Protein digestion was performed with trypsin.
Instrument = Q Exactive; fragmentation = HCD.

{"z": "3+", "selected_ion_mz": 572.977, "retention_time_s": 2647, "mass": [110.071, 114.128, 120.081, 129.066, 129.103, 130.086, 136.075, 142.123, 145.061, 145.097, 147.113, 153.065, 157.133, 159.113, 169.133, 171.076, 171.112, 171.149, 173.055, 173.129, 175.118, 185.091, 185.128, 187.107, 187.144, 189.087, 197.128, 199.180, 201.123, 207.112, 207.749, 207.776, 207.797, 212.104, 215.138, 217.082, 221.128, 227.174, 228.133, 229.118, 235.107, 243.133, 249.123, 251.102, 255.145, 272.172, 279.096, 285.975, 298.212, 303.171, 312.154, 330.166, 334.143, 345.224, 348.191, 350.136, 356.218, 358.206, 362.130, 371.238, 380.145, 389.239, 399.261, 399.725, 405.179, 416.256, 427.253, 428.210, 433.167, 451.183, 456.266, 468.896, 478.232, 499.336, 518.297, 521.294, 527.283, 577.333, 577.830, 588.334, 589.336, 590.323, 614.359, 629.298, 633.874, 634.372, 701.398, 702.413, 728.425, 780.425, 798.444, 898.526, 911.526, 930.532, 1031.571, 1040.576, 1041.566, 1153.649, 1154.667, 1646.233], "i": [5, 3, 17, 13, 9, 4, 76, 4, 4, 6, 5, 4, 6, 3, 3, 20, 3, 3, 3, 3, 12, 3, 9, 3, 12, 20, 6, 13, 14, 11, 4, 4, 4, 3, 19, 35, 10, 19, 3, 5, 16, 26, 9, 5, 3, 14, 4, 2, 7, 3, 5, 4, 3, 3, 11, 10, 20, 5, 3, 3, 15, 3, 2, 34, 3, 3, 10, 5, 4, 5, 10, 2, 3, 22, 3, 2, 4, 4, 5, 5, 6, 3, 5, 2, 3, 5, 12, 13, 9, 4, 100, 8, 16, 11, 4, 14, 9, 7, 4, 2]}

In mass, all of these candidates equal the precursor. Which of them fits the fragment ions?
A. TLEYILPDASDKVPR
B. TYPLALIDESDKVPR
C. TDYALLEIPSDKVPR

The answer is C. b and y ion matches: 7 for A, 6 for B and 17 for C.

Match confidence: high, 99%
Peak annotations: 136.075 is immonium Y | 157.133 is internal AL-28 | 169.133 is internal VP-28 | 175.118 is y1 | 185.091 is internal PS | 185.128 is internal AL | 189.087 is a2 | 197.128 is internal VP | 199.180 is internal LL-28 | 207.112 is internal YA-28 | 215.138 is internal LE-28 | 217.082 is b2 | 227.174 is internal LL | 235.107 is internal YA | 243.133 is internal LE | 251.102 is internal DY-28 | 255.145 is y2-17 | 272.172 is y2 | 279.096 is internal DY | 298.212 is internal ALL | 348.191 is internal YAL | 350.136 is internal DYA | 356.218 is internal LLE | 362.130 is b3-18 | 371.238 is y3 | 380.145 is b3 | 399.725 is y7^2 | 427.253 is internal ALLE | 428.210 is internal PSDK | 433.167 is b4-18 | 451.183 is b4 | 456.266 is y8^2 | 499.336 is y4 | 527.283 is internal PSDKV | 577.333 is y10^2 | 577.830 is y10^2+i | 614.359 is y5 | 633.874 is y11^2 | 634.372 is y11^2+i | 701.398 is y6 | 780.425 is y7-18 | 798.444 is y7 | 911.526 is y8 | 1040.576 is y9 | 1153.649 is y10